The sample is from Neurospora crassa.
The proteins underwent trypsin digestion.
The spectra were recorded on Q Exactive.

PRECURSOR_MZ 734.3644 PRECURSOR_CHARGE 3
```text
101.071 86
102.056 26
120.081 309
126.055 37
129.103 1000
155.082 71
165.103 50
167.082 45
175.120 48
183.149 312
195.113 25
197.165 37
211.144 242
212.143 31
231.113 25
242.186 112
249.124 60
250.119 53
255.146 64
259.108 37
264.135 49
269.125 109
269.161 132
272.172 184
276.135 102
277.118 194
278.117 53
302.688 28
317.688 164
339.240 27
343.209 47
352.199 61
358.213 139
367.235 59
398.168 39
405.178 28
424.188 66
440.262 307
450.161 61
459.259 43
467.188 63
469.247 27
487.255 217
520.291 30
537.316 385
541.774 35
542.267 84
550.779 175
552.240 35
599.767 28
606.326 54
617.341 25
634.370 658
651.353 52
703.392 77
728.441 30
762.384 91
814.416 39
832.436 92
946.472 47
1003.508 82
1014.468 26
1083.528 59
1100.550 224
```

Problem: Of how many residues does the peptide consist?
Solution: Length: 19 residues.

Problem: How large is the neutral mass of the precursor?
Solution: A neutral mass of 2200.071 Da follows from (m/z − 1.00728) × 3.

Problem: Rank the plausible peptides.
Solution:
  LKPIFEFQPGNES(ph)PPPAPR | 99%

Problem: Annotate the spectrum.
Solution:
y6 634.37
y5 537.32
internal PI-CO 183.15
imm. F 120.08
y4 440.26
internal PI 211.14
y11-H3PO4 1100.55
internal PIFE 487.26
internal FE 277.12
y2 272.17
y11-H3PO4++ 550.78
y6++ 317.69
internal PIF 358.21
y5++ 269.16
b2 242.19
internal PGN 269.13
internal FQ 276.14
y8-H3PO4 832.44
internal PIFEFQ 762.38
imm. Q 101.07
y7-H3PO4 703.39
internal PG 155.08
internal FEF 424.19
y2-NH3 255.15
y7-H3PO4++ 352.20
internal FE-CO 249.12
y1 175.12
y3 343.21
y9-H3PO4 946.47
internal PGNE 398.17
internal FE-H2O 259.11
y5-NH3 520.29
b6 728.44
y11++ 599.77
internal EFQ 405.18
b3 339.24
imm. E 102.06
internal PP 195.11
y6-NH3 617.34

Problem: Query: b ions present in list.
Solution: b2, b3 and b6.

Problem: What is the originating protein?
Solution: Swi4 (NCU07246, Q7RW59), residues 108 to 126.

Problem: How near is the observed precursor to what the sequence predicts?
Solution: Against the calculated m/z of 734.3645, the error is -0.2 ppm.

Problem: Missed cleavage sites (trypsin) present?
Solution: The peptide contains none.